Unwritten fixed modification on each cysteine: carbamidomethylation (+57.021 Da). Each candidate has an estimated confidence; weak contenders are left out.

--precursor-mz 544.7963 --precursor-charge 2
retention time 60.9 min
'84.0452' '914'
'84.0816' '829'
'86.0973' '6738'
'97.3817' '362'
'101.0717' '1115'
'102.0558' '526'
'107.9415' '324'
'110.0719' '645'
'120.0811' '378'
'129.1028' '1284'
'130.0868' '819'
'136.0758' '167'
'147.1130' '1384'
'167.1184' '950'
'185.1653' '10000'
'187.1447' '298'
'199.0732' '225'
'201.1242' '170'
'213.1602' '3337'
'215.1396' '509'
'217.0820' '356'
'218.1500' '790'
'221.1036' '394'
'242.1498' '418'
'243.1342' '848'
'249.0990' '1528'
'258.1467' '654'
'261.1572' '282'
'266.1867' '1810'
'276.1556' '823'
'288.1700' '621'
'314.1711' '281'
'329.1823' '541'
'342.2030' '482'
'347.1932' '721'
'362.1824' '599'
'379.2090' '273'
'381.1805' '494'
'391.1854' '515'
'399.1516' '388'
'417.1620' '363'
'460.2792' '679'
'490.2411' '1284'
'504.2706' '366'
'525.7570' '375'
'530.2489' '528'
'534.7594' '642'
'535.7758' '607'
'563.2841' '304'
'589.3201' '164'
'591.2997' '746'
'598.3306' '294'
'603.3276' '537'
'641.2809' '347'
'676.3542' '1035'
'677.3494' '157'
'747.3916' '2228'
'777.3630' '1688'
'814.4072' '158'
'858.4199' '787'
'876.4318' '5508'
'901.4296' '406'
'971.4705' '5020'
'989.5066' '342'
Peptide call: VIEASEIQ[Deamidated]AK
Probability correct: 0.99
Also possible: none in contention
PTMs: deamidation on Q8
Chemical formula: C47H81N11O18
Theoretical neutral mass: 1087.5761 Da
Precursor error: +1.8 ppm
Explained intensity: 61%
Backbone bonds with an ion: 8 of 9
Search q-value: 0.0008
Assignments: a2 at 185.1653 | imm L/I at 86.0973 | y8 at 876.4318 | b2 at 213.1602 | y7 at 747.3916 | y1 at 147.1130 | y1-H2O at 129.1028 | y6 at 676.3542 | imm E-H2O at 84.0452 | internal IE at 243.1342 | imm K-NH3 at 84.0816 | y1-NH3 at 130.0868 | y2 at 218.1500 | y8-H2O at 858.4199 | y3 at 347.1932 | y4 at 460.2792 | y3-H2O at 329.1823 | imm E at 102.0558 | internal IE-CO at 215.1396 | b3 at 342.2030 | internal EASE at 417.1620 | internal SE at 217.0820 | internal IEA at 314.1711 | internal SE-H2O at 199.0732 | y2-NH3 at 201.1242 | y5 at 589.3201

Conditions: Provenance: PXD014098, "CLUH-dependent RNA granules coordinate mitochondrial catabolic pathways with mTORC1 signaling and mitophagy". This sample is of Mus musculus origin. The sample: material: primary hepatocytes; genotype: liver-specific Cluh knockout. Peptides were produced with trypsin as the protease. The spectra come from Q Exactive, and fragmentation was by HCD.